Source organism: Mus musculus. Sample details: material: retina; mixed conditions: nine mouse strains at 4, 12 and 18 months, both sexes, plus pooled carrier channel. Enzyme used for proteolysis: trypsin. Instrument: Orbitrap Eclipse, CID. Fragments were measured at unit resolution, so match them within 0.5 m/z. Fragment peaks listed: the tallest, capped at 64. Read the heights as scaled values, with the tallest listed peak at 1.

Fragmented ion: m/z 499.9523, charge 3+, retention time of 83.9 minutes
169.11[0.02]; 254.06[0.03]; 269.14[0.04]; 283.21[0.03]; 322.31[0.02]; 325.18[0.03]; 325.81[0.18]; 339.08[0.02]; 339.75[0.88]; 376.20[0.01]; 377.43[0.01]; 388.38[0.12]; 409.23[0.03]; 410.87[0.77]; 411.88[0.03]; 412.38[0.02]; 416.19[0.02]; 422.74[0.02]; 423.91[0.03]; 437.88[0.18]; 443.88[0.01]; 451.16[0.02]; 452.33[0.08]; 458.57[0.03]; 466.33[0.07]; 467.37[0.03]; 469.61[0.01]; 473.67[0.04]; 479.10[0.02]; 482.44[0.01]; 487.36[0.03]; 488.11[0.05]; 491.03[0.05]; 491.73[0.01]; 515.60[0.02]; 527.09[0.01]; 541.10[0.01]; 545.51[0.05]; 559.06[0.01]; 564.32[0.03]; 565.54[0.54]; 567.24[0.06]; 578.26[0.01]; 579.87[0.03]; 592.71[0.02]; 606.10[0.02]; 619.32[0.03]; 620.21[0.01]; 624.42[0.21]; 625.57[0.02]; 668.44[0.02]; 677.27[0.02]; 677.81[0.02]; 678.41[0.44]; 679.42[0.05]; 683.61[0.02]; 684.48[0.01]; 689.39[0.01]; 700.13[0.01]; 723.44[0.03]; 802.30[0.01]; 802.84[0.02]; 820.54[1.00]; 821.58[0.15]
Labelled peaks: 322.31 y(2) | 339.75 b(3)^2+ | 388.38 b(4)^2+ | 409.23 y(3) | 410.87 y(8)^2+ | 437.88 b(5)^2+ | 452.33 b(1) | 466.33 b(6)^2+ | 545.51 b(8)^2+ | 565.54 b(2) | 567.24 y(5) | 624.42 y(6) | 625.57 y(6) M+1 | 678.41 b(3) | 679.42 b(3) M+1 | 723.44 y(7) | 820.54 y(8) | 821.58 y(8) M+1
Sequence: (+304.21)-M(+15.99)ILPVGASSFR (99%)
Mods: a TMTpro tag on the N-terminus and oxidation on M1 | Elemental formula: C61[13C]7H113N15[15N]2O18S | Theoretical neutral mass: 1496.8346 Da | Matched intensity: 80% | Bonds covered: 8 of 10 | Termini: one end was not made by the enzyme